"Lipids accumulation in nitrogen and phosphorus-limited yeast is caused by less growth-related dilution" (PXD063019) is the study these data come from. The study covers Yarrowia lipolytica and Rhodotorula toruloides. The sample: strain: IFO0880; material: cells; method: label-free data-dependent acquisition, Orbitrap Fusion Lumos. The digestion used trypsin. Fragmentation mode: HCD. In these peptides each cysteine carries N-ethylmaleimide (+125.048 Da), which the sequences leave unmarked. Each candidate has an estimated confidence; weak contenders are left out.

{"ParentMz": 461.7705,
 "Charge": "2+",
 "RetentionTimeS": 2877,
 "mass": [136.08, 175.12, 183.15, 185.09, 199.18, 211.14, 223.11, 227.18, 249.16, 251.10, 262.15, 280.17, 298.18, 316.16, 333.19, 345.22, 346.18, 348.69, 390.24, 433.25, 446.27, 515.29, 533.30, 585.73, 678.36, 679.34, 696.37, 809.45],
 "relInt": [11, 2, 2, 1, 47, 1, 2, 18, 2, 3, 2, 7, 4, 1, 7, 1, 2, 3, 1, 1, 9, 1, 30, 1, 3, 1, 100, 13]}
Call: LLYSLASR
Estimated confidence: very high
Elemental formula: C42H71N11O12
Precursor mass error: -2.1 ppm
Explained intensity: 92%
Stretches of unproven order: none
Peak assignments: 696.37 = y6 | 199.18 = a2 | 533.30 = y5 | 227.18 = b2 | 809.45 = y7 | 136.08 = Imm-Y | 446.27 = y4 | 333.19 = y3 | 678.36 = y6-H2O | 348.69 = y6(2+) | 251.10 = internal YS | 175.12 = y1 | 223.11 = internal YS-CO | 262.15 = y2 | 679.34 = y6-NH3 | 316.16 = y3-NH3 | 515.29 = y5-H2O | 390.24 = b3